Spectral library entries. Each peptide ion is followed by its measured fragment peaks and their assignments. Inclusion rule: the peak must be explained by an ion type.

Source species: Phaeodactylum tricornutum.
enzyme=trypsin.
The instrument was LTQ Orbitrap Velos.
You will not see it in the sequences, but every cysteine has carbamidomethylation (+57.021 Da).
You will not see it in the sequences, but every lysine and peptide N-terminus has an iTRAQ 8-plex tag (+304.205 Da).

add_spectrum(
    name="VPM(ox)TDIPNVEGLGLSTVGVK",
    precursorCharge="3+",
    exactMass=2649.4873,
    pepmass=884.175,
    peaks=[(157.097, 3, "int VG"), (171.113, 3, "int GL"), (184.109, 2, "int PN-CO"), (212.103, 20, "int PN"), (228.134, 4, "int GLG"), (245.094, 3, "int PM(ox)"), (286.138, 3, "int VEG"), (305.209, 12, "intact tag"), (311.171, 12, "int PNV"), (376.279, 4, "a1"), (404.278, 100, "b1"), (440.213, 16, "int DIPN"), (451.315, 38, "y1"), (461.170, 8, "int PM(ox)TD"), (497.235, 15, "int PNVEG"), (550.385, 15, "y2"), (574.254, 11, "int PM(ox)TDI"), (607.405, 66, "y3"), (610.317, 5, "int PNVEGL"), (648.366, 2, "b3"), (706.474, 21, "y4"), (807.521, 22, "y5"), (864.439, 19, "b5"), (894.552, 36, "y6"), (913.531, 6, "b6-CH4SO"), (977.525, 85, "b6"), (1007.636, 8, "y7"), (1064.659, 23, "y8"), (1177.744, 2, "y9"), (1188.624, 10, "b8"), (1234.766, 7, "y10"), (1287.685, 5, "b9"), (1363.815, 4, "y11"), (1416.734, 5, "b10"), (1473.757, 6, "b11")]
)
Match probability: 0.99

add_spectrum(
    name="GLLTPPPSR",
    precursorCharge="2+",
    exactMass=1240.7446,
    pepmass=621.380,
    peaks=[(112.087, 10, "imm. R-NH3"), (175.119, 65, "y1"), (282.146, 3, "int PPS"), (342.176, 15, "y3-NH3"), (359.203, 8, "y3"), (362.231, 53, "b1"), (379.200, 3, "int PPPS"), (439.231, 41, "y4-NH3"), (447.321, 29, "a2"), (456.256, 21, "y4"), (475.314, 50, "b2"), (535.299, 5, "y5-H2O"), (536.283, 58, "y5-NH3"), (553.309, 100, "y5"), (560.404, 7, "a3"), (588.398, 32, "b3"), (654.358, 23, "y6"), (671.436, 19, "b4-H2O"), (689.448, 22, "b4"), (767.443, 19, "y7"), (880.520, 10, "y8")]
)
Match probability: 0.99